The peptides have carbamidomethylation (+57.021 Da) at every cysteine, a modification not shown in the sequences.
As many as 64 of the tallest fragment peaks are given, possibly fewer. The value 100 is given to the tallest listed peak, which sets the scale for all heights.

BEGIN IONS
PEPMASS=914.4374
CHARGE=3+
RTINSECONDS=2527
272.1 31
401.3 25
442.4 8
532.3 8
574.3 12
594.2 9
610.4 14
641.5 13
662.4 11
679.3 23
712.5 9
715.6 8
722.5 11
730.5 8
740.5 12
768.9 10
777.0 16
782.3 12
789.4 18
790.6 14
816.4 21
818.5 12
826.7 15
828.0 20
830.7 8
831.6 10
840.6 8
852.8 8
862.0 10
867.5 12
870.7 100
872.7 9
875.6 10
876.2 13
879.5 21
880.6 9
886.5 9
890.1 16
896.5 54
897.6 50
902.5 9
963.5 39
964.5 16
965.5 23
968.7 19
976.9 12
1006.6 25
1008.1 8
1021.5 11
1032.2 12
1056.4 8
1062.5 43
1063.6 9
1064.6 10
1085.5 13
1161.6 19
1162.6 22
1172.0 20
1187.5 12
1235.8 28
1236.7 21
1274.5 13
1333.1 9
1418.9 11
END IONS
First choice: DYTGHGVHTAFHSGLVVFHYDEPR
Estimated confidence: near certain
Formula: C125H173N35O36
Error: +4.4 ppm
Bond coverage: 13 of 23
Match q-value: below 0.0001
Source protein: Methionine aminopeptidase (map, U1EVP3)
Species: Cutibacterium granulosum
Order not fixed by the main ion series: Y2-H5, T9-H12, S13-L15, Y20-D21, P23-R24
Ion assignments:
272.1,y2
401.3,y3
574.3,b5
662.4,b12 2+ or y5-NH3
679.3,y5
816.4,y6
831.6,b16-H2O 2+
840.6,b16 2+
867.5,b8
876.2,y23 3+
890.1,b17 2+
963.5,y7
964.5,y7 M+1
1006.6,y17 2+
1021.5,b10-H2O
1032.2,b19 2+
1056.4,y18 2+
1062.5,y8
1063.6,y8 M+1
1161.6,y9
1235.8,b22 2+
1418.9,y12

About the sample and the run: The material is from Cutibacterium granulosum DSM 20700. Protease: trypsin. The peptide ions were fragmented by CID; the mass spectrometer was Orbitrap Fusion Lumos. Fragment m/z values are accurate only to about 0.5.